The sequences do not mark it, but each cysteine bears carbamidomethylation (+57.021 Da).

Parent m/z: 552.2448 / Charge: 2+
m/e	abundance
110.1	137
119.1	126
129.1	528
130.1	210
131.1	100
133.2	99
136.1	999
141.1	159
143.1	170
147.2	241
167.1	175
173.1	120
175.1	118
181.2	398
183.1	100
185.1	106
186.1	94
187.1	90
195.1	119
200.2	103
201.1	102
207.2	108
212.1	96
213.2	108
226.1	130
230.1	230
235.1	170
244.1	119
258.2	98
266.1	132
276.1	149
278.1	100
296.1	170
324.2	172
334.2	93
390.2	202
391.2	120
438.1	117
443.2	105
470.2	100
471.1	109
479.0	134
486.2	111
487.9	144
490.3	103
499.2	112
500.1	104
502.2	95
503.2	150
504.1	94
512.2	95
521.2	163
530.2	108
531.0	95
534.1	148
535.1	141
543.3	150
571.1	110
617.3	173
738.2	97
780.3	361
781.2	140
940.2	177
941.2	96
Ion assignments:
y1	147.2
y2	276.1
y3	390.2
y4	503.2
y5	617.3
y6	780.3
b2	324.2
y1-H2O	129.1
y2-H2O	258.2
a2	296.1
y7 or b7-NH3	940.2
prec-H2O²⁺	543.3
y6+i	781.2
Possible identities:
- YCYNINEK | 0.99
PTMs: only the fixed ones; Calculated monoisotopic mass: 1102.4753 Da; Error: -0.3 ppm

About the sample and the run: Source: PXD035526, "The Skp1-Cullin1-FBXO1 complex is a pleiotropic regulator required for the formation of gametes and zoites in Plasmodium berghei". Origin (species): Plasmodium berghei anka. Sample conditions: strain: ANKA; extract: anti-HA co-immunoprecipitation. MS2 resolution: low (0.5 m/z tolerance).